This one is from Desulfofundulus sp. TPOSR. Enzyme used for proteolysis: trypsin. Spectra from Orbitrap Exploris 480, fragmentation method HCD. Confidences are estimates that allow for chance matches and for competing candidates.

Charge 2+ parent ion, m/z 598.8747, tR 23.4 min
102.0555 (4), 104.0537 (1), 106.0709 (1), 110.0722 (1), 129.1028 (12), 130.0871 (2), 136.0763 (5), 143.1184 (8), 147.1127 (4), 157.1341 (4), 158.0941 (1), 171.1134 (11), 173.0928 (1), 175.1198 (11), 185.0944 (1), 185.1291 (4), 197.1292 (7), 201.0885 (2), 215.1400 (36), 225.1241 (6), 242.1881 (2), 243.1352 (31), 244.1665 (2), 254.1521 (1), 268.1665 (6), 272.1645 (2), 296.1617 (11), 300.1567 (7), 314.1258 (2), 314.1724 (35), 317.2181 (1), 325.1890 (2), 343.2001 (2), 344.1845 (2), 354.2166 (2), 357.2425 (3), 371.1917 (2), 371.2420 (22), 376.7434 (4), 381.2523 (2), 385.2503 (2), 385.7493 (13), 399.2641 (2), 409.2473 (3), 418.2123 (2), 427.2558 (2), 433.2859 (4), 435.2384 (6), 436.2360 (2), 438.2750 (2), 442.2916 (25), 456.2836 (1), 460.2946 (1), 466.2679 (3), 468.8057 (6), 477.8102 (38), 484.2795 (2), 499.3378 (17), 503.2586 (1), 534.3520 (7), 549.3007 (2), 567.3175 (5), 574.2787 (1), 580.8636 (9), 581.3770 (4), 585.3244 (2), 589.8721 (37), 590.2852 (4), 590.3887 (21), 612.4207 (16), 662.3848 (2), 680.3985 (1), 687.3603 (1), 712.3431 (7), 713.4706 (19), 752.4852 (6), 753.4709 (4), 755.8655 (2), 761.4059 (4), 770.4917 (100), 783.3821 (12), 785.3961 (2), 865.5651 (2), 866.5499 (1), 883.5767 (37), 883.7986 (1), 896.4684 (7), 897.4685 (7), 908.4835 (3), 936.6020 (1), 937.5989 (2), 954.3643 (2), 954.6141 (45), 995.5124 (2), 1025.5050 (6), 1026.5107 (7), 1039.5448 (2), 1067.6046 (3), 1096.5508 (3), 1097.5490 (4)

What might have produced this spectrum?
ELALGTIKPVR
Probability correct: 99%

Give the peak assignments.
a1 = 102.0555; internal LG-CO = 143.1184; internal LA-CO = 157.1341; y1-NH3 = 158.0941; internal LG = 171.1134; y1 = 175.1198; internal LA = 185.1291; internal PV = 197.1292; a2 = 215.1400; b2-H2O = 225.1241; internal IK = 242.1881; b2 = 243.1352; b3-H2O = 296.1617; b3 = 314.1724; internal ALGT = 343.2001; y3-NH3 = 354.2166; y6^2 = 357.2425; y3 = 371.2420; y7-H2O^2 = 376.7434; y7^2 = 385.7493; a4 = 399.2641; b4-H2O = 409.2473; b4 = 427.2558; y8-H2O^2 = 433.2859; y8^2 = 442.2916; a5 = 456.2836; b5-H2O = 466.2679; y9-H2O^2 = 468.8057; y9^2 = 477.8102; b5 = 484.2795; y4 = 499.3378; y10^2 = 534.3520; b6-H2O = 567.3175; b6 = 585.3244; precursor-H2O^2 = 589.8721; y5 = 612.4207; b7-H2O = 680.3985; y6 = 713.4706; y7-H2O = 752.4852; y7-NH3 = 753.4709; y7 = 770.4917; y8-H2O = 865.5651; y8-NH3 = 866.5499; y8 = 883.5767; y9-H2O = 936.6020; y9 = 954.6141

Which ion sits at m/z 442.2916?
The ion y8^2 gives the peak at m/z 442.2916; it corresponds to the last 8 residues (LGTIKPVR), charge 2+.

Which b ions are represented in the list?
b2, b3, b4, b5 and b6.

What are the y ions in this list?
y1, y3, y4, y5, y6, y7, y8, y9 and y10.

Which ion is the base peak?
m/z 770.4917 is assigned as y7, that is, the last 7 residues (GTIKPVR), charge 1+.